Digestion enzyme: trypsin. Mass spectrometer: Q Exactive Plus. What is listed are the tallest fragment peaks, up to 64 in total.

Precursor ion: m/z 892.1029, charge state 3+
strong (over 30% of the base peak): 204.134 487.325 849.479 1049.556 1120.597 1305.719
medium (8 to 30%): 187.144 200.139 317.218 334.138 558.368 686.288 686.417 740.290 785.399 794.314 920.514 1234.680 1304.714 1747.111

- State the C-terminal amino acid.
  K, that is, lysine.

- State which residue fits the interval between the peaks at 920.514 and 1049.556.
  It works out to 129.042, which fits glutamate (E) (residue mass 129.043).

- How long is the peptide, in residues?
  The peptide is 25 residues long.

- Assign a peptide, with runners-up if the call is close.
  GEFYNEASNMQVAIAEAYQAGLIGK, confident, 99%

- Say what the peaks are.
  204.134 y2, 1120.597 y11, 1049.556 y10, 849.479 y8, 487.325 y5, 1305.719 y13 13C, 920.514 y9, 1304.714 y13, 686.417 y7, 334.138 b3, 317.218 y3, 558.368 y6, 740.290 b6

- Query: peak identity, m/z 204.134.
  m/z 204.134: y2, the last 2 residues (GK), charge 1+.